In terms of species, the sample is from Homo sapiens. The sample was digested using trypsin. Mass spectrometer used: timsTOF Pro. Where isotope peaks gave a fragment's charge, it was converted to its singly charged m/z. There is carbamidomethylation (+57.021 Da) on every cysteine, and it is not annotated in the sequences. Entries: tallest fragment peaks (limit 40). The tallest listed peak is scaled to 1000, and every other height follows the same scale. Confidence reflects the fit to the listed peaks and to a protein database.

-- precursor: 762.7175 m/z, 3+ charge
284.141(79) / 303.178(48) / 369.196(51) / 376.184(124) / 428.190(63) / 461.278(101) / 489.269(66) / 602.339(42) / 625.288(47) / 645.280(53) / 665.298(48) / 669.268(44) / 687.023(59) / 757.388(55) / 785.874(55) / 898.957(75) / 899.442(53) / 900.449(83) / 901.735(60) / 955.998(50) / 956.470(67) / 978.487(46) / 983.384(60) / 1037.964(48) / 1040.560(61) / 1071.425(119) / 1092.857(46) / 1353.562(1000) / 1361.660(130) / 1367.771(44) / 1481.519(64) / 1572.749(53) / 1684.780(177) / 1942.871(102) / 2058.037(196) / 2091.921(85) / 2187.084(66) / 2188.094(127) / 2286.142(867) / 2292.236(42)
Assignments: 303.178 (y2+ +QR) | 1361.660 (y12+) | 1684.780 (y15+ +N[Deamidated]AH) | 899.442 (y16++ +L) | 955.998 (y17++ +L) | 2058.037 (y18+ +F) | 2187.084 (y19+ +E) | 376.184 (b3+ +VEF) | 489.269 (b4+ +L) | 461.278 (a4+) | 2286.142 (p+) | 2188.094 (y19+ 13C)
Candidate: VEFLLN[Deamidated]AHSSKDEVQN[Deamidated]AVQR (weak); else VEFLLN[Deamidated]AHSSKDEVQ[Deamidated]NAVQR (very weak)
The doubt is over which residue is modified.